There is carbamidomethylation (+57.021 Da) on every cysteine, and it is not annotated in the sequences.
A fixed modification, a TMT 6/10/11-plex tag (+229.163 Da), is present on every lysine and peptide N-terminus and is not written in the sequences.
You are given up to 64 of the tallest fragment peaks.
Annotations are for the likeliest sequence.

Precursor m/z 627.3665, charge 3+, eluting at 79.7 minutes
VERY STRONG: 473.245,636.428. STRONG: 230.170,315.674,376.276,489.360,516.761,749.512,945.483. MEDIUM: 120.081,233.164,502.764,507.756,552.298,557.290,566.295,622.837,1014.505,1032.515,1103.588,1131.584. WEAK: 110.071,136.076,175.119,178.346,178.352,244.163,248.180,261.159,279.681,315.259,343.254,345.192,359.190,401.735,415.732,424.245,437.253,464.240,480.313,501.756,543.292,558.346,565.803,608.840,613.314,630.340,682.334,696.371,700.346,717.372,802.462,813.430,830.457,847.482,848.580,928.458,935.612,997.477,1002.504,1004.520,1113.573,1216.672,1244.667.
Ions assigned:
- F immonium, 120.081
- cleaved tag, 230.170
- internal LF-CO, 233.164
- internal LF, 261.159
- b3(2+), 315.674
- b4(2+), 359.190
- y1, 376.276
- b5(2+), 415.732
- b6-H2O(2+), 464.240
- b6(2+), 473.245
- y2, 489.360
- b7-H2O(2+), 507.756
- b7(2+), 516.761
- b8-H2O(2+), 557.290
- b8(2+), 566.295
- b3-NH3, 613.314
- b9(2+), 622.837
- b3, 630.340
- y3, 636.428
- b10(2+), 696.371
- b4-NH3, 700.346
- b4, 717.372
- y4, 749.512
- a5, 802.462
- b5-NH3, 813.430
- b5, 830.457
- y5, 848.580
- b6-NH3, 928.458
- y6, 935.612
- b6, 945.483
- a7, 1004.520
- b7-H2O, 1014.505
- b7, 1032.515
- a8, 1103.588
- b8-H2O, 1113.573
- b8, 1131.584
- a9, 1216.672
- b9, 1244.667
Likeliest peptide: REDSLDSVLFLK
Probability correct: 0.99
Modified residues: only the fixed ones
Calculated monoisotopic mass: 1879.0821 Da
Explained intensity: 85%
Bonds covered: 9 of 11
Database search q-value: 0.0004
Observed mass: 1879.078 Da
Termini: one end was not made by the enzyme
Residues the ladder does not order: R1-D3

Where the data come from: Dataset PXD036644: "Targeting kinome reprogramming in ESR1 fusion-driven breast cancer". The study's record names Homo sapiens and Mus musculus. Sample conditions: material: patient-derived xenograft tumor; clinical group: ER-positive breast cancer; fraction: 05. Peptides were produced with trypsin as the protease. Peptides were fragmented with HCD and the spectra were recorded on LTQ Orbitrap.